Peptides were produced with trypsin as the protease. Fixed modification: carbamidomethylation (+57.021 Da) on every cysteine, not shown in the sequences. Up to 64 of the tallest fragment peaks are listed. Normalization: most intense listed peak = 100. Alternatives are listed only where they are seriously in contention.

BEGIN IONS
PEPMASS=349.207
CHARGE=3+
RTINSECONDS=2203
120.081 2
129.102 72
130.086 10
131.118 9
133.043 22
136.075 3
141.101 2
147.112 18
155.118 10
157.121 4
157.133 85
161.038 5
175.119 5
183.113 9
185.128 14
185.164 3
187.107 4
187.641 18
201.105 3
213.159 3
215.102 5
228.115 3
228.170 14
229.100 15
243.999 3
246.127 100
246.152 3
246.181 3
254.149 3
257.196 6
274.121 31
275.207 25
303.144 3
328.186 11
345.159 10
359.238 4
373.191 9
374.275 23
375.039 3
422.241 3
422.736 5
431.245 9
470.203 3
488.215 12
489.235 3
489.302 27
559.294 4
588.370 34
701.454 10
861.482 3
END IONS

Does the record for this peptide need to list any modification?
No modification to report.

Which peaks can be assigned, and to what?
{"y1-H2O": 129.102, "y1-NH3": 130.086, "imm C(cam)": 133.043, "y1": 147.112, "a2": 157.133, "b2": 185.128, "int(LV-CO)": 185.164, "int(VD-CO)": 187.107, "y3++": 187.641, "int(LV)": 213.159, "int(VD)": 215.102, "int(VK)": 228.170, "int(LC-CO)": 246.127, "y2-H2O": 257.196, "int(LC)": 274.121, "y2": 275.207, "int(LVD)": 328.186, "b3": 345.159, "int(CLV)": 373.191, "y3": 374.275, "y7-H2O++": 422.241, "y7-NH3++": 422.736, "y7++": 431.245, "int(CLVD)": 488.215, "y4": 489.302, "y5": 588.370, "y6": 701.454, "y7": 861.482}

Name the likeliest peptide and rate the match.
ALCLVDVKK, 99%

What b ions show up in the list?
b2 and b3.